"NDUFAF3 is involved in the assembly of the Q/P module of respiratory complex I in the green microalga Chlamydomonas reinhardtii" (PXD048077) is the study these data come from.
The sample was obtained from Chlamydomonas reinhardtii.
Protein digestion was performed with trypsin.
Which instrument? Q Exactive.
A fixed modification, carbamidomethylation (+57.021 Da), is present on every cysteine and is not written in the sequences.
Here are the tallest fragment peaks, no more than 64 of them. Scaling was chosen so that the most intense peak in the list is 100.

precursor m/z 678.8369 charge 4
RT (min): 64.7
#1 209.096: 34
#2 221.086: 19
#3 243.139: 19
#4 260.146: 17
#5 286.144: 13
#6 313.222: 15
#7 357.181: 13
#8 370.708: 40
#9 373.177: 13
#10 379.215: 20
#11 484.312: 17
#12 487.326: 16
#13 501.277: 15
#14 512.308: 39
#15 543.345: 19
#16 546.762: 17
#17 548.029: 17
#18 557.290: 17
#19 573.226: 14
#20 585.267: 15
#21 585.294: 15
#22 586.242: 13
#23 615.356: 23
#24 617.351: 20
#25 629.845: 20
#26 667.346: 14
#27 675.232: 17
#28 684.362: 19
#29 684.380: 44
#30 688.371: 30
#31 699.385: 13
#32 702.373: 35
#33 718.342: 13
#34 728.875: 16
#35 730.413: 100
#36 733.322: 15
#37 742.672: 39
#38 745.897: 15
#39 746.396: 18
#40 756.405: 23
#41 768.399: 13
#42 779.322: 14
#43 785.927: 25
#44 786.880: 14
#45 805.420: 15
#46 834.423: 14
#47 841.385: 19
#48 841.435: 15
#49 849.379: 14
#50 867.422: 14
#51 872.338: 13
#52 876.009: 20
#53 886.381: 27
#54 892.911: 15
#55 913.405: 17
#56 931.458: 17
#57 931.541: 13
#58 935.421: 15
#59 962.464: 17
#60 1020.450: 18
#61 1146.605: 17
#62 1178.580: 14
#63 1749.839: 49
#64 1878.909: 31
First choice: MKELLSMEEMN[+0.9840]TKDTSLDQLLNK
ID confidence: probable, 95%
Other possibilities: none
Modifications: deamidation on N11
Elemental formula: C113H194N28O42S3
Bonds covered: 11 of 22
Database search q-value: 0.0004
Species: Chlamydomonas reinhardtii
Residues the ladder does not order: M1-K2, E3-L5, M7-E8, E9-M10, T12-K13, T15-S16, D18-Q19, L20-K23
Explained peaks:
487.326  y4
730.413  y6
1146.605  y10
688.371  y12^2
745.897  y13^2
260.146  b2
615.356  b5
702.373  b6
962.464  b8
841.385  b14^2
935.421  b16^2
742.672  b19^3
867.422  y15-17^2
931.458  y16-18^2
684.380  b6-18
357.181  int LDQ
484.312  int KELL
746.396  y13^2 13C